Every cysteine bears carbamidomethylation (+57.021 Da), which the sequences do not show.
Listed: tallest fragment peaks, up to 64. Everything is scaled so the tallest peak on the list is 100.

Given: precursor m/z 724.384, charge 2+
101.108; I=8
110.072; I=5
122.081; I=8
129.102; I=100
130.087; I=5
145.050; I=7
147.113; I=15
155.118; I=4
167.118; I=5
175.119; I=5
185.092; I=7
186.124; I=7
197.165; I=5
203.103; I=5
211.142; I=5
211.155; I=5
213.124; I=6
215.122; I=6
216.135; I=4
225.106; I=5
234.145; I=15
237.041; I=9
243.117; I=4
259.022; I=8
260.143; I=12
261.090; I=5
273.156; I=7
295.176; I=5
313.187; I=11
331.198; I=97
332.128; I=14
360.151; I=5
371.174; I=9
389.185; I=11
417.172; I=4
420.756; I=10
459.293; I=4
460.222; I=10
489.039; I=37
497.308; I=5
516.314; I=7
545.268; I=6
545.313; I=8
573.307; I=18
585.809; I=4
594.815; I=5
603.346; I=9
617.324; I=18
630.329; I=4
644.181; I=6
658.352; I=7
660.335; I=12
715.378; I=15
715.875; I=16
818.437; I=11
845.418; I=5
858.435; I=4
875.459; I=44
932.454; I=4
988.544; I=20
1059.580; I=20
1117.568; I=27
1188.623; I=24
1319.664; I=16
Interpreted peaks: y1 +K 147.11, y2 +S 234.15, y3 +P 331.20, y4 +K 459.29, y5 +G 516.31, y6 +S 603.35, y8 +SQ 818.44, y9 +G 875.46, y10 +L 988.54, y11 +A 1059.58, y12 +E 1188.62, y12 2+ 594.82, y13 +M 1319.66, y13 2+ 660.34, b2 +KM 260.14, b3 +E 389.19, b4 +A 460.22, b5 +L 573.31, b6 +G 630.33, b8 +SQ 845.42, b9 +S 932.45, b11 +GK 1117.57, y1-H2O 129.10, y1-NH3 130.09, y2-H2O 216.14, y3-H2O 313.19, y9-NH3 858.44, y12-H2O 2+ 585.81, b2-NH3 243.12, b3-H2O 371.17, a1 101.11, a5 545.31, parent-H2O 2+ 715.38, parent-NH3 2+ 715.88, internal-PS 185.09, internal-GK 186.12, internal-ME 261.09, internal-SGK 273.16, internal-MEA 332.13, internal-GSQS 360.15
Peptide call: KMEALGSQSGKPSK
Posterior probability: 99%
Molecular formula: C60H106N18O21S; Explained intensity: 77%; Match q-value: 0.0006; Precursor neutral mass: 1446.753 Da; Stretches of unproven order: S7-Q8

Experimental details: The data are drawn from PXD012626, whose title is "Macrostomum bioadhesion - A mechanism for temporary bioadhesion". organism=Macrostomum lignano. Conditions of this sample: strain: DV1. The protease used was trypsin. Setup: Q Exactive, HCD.